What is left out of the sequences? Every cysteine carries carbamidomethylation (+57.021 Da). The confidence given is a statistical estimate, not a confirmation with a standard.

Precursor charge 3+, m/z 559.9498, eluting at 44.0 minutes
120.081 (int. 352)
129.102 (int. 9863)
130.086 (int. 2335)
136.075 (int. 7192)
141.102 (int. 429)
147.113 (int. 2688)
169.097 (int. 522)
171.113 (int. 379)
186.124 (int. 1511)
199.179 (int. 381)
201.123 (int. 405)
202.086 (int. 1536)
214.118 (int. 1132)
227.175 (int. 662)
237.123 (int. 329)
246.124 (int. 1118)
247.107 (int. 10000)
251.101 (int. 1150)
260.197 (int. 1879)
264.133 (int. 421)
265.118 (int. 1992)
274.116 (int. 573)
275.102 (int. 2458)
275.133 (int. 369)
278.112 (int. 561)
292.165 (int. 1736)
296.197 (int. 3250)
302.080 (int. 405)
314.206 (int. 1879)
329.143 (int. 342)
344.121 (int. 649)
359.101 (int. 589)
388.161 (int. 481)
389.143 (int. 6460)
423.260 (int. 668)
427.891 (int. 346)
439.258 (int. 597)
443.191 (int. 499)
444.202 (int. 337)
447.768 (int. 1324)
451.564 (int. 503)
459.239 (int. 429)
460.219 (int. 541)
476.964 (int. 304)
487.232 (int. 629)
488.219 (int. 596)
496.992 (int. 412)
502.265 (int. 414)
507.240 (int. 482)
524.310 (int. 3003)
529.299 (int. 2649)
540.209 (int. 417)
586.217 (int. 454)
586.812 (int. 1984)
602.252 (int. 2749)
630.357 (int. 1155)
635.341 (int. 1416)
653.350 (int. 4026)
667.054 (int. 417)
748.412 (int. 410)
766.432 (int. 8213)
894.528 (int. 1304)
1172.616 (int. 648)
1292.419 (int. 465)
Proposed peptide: Q(deam)YNVDYKLETYLK [low, 40%] / QYN(deam)VDYKLETYLK [low, 40%] / QYNVDYKLETYLK as its M+1 isotope [very low, 20%]
Observed mass: 1676.828 Da
Peak identities, assuming the first:
120.081 (int. 352) none
129.102 (int. 9863) y1-18
130.086 (int. 2335) y1-17
136.075 (int. 7192) imm(Y)
141.102 (int. 429) none
147.113 (int. 2688) y1
169.097 (int. 522) none
171.113 (int. 379) none
186.124 (int. 1511) internal NV-28
199.179 (int. 381) none
201.123 (int. 405) none
202.086 (int. 1536) none
214.118 (int. 1132) internal NV
227.175 (int. 662) none
237.123 (int. 329) none
246.124 (int. 1118) none
247.107 (int. 10000) none
251.101 (int. 1150) none
260.197 (int. 1879) y2
264.133 (int. 421) none
265.118 (int. 1992) a2
274.116 (int. 573) none
275.102 (int. 2458) b2-18
275.133 (int. 369) none
278.112 (int. 561) internal YN
292.165 (int. 1736) internal YK
296.197 (int. 3250) none
302.080 (int. 405) none
314.206 (int. 1879) none
329.143 (int. 342) internal NVD
344.121 (int. 649) none
359.101 (int. 589) none
388.161 (int. 481) none
389.143 (int. 6460) b3-18
423.260 (int. 668) y3
427.891 (int. 346) none
439.258 (int. 597) y7-17^2+
443.191 (int. 499) none
444.202 (int. 337) none
447.768 (int. 1324) y7^2+
451.564 (int. 503) none
459.239 (int. 429) none
460.219 (int. 541) none
476.964 (int. 304) none
487.232 (int. 629) none
488.219 (int. 596) none
496.992 (int. 412) none
502.265 (int. 414) none
507.240 (int. 482) none
524.310 (int. 3003) y4
529.299 (int. 2649) y8^2+
540.209 (int. 417) none
586.217 (int. 454) none
586.812 (int. 1984) y9^2+
602.252 (int. 2749) none
630.357 (int. 1155) none
635.341 (int. 1416) y5-18
653.350 (int. 4026) y5
667.054 (int. 417) none
748.412 (int. 410) none
766.432 (int. 8213) y6
894.528 (int. 1304) y7
1172.616 (int. 648) y9
1292.419 (int. 465) none

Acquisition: The sample material stems from Homo sapiens. The digestion used trypsin. Fragmentation mode: HCD.